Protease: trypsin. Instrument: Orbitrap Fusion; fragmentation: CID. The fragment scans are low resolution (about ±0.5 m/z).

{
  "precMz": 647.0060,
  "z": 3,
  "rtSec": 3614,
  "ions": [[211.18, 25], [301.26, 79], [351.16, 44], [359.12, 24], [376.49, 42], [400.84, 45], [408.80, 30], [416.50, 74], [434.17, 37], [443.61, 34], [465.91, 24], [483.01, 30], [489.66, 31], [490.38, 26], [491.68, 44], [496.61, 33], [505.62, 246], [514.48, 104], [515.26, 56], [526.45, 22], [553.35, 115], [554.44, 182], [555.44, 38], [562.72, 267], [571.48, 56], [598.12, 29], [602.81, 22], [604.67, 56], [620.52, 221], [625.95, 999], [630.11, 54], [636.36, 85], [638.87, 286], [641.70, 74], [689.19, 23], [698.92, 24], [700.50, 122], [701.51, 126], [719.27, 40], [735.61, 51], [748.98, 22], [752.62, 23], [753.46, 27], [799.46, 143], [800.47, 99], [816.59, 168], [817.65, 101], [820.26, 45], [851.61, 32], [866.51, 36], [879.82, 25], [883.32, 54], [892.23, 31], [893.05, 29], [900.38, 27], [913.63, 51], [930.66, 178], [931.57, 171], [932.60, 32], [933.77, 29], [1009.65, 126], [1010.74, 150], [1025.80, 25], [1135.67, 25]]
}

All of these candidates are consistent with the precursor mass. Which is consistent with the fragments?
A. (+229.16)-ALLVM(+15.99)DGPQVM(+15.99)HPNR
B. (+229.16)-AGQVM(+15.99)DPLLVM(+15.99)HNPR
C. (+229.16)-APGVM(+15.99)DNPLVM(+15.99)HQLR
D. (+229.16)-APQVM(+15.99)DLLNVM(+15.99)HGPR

C.

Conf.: 95%
Fragment annotation: 416.50 [y3], 553.35 [y4], 700.50 [y5], 799.46 [y6], 1009.65 [y8], 562.72 [y9++], 820.26 [y14++], 301.26 [b1], 554.44 [b4], 701.51 [b5], 816.59 [b6], 930.66 [b7], 465.91 [b7++], 514.48 [b8++], 505.62 [y8++ or b8-H2O++], 555.44 [b4 M+1], 817.65 [b6 M+1]